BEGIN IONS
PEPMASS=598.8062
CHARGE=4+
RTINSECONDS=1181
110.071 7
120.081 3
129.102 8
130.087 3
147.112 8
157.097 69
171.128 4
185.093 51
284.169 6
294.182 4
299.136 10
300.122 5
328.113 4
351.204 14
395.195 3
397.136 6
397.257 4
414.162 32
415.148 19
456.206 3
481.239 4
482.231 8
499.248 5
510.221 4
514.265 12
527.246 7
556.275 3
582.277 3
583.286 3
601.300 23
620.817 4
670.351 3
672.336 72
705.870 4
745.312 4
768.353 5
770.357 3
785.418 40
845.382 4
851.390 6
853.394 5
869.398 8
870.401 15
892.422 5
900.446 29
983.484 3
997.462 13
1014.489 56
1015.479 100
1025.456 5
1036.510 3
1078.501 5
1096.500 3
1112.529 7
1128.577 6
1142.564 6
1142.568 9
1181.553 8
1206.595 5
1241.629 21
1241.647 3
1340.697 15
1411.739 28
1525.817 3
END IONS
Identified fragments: immonium H at 110.07, y1-H2O at 129.10, y1-NH3 at 130.09, y1 at 147.11, y2 at 284.17, y3 at 397.26, b5 at 481.24, y11(2+) at 620.82, y12(2+) at 670.35, y13(2+) at 705.87, b8 at 768.35, b9-H2O at 851.39, b9 at 869.40, y19-NH3(2+) at 983.48
Hits:
  TPNPATGETLAVVSEAGREDIHK: 0.90
Elemental formula: C101H166N30O37
Calculated mass: 2391.2030 Da
Error: -3.1 ppm
Intensity explained: 9%
Bond coverage: 9 of 22
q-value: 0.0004
Stretches of unproven order: T1-A5, T6-E8, V13-D20

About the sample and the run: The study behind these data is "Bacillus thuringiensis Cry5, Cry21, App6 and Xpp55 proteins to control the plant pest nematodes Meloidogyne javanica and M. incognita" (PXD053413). The sample under study is from Bacillus thuringiensis. Protease used: trypsin. Measurements were performed with TripleTOF 6600 as the instrument.